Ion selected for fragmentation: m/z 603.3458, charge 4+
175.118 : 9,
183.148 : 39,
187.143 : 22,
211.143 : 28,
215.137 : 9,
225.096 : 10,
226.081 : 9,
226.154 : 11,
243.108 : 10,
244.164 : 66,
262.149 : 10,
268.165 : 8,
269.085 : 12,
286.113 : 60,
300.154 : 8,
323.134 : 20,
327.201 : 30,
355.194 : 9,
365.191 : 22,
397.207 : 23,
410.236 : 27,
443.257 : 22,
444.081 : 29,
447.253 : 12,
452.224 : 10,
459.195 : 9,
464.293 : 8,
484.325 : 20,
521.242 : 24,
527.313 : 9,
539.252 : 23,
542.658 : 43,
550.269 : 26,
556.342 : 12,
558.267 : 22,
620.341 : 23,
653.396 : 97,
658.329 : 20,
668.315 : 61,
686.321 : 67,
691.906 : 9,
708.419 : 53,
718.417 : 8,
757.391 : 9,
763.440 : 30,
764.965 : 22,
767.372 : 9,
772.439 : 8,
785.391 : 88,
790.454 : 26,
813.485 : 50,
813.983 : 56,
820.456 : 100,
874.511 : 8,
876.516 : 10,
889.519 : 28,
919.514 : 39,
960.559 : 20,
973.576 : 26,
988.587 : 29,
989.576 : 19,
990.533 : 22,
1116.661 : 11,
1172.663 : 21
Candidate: NLHSSFVPLGELKVVHPLAQPK - 0.99
PTMs: none | Elemental formula: C112H180N30O29 | Error: +0.3 ppm | Explained intensity: 62% | Backbone bonds with an ion: 14 of 21 | Protein match: Pro-epidermal growth factor (EGF, P01133) | Residues: 284-305 | Measured neutral mass: 2409.354 Da | Residues the ladder does not order: N1-H3, G10-K13, A19-Q20, P21-K22
Annotated peaks:
175.118 : 9 unknown,
183.148 : 39 internal PL-CO,
187.143 : 22 unknown,
211.143 : 28 internal PL,
215.137 : 9 unknown,
225.096 : 10 internal HS,
226.081 : 9 unknown,
226.154 : 11 y(2)-H2O,
243.108 : 10 unknown,
244.164 : 66 y(2),
262.149 : 10 unknown,
268.165 : 8 internal PLG,
269.085 : 12 unknown,
286.113 : 60 unknown,
300.154 : 8 internal LGE,
323.134 : 20 unknown,
327.201 : 30 y(6) 2+,
355.194 : 9 y(3)-NH3,
365.191 : 22 b(3),
397.207 : 23 internal PLGE,
410.236 : 27 internal PLAQ,
443.257 : 22 y(4),
444.081 : 29 unknown,
447.253 : 12 unknown,
452.224 : 10 b(4),
459.195 : 9 internal HSSF,
464.293 : 8 internal KVVH,
484.325 : 20 unknown,
521.242 : 24 b(5)-H2O,
527.313 : 9 unknown,
539.252 : 23 b(5),
542.658 : 43 y(15) 3+,
550.269 : 26 unknown,
556.342 : 12 y(5),
558.267 : 22 unknown,
620.341 : 23 unknown,
653.396 : 97 y(6),
658.329 : 20 a(6),
668.315 : 61 b(6)-H2O,
686.321 : 67 b(6),
691.906 : 9 unknown,
708.419 : 53 y(13) 2+,
718.417 : 8 unknown,
757.391 : 9 a(7),
763.440 : 30 unknown,
764.965 : 22 y(14) 2+,
767.372 : 9 b(7)-H2O,
772.439 : 8 unknown,
785.391 : 88 b(7),
790.454 : 26 y(7),
813.485 : 50 y(15) 2+,
813.983 : 56 y(15) 2+ iso1,
820.456 : 100 unknown,
874.511 : 8 unknown,
876.516 : 10 unknown,
889.519 : 28 y(8),
919.514 : 39 unknown,
960.559 : 20 unknown,
973.576 : 26 unknown,
988.587 : 29 y(9),
989.576 : 19 unknown,
990.533 : 22 unknown,
1116.661 : 11 unknown,
1172.663 : 21 unknown

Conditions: This one is from Homo sapiens. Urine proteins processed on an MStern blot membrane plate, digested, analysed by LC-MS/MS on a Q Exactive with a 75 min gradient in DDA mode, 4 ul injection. Experimental condition: material: urine; method: MStern blot, Q Exactive, 75 min gradient, DDA. MS2 fragmentation method: HCD.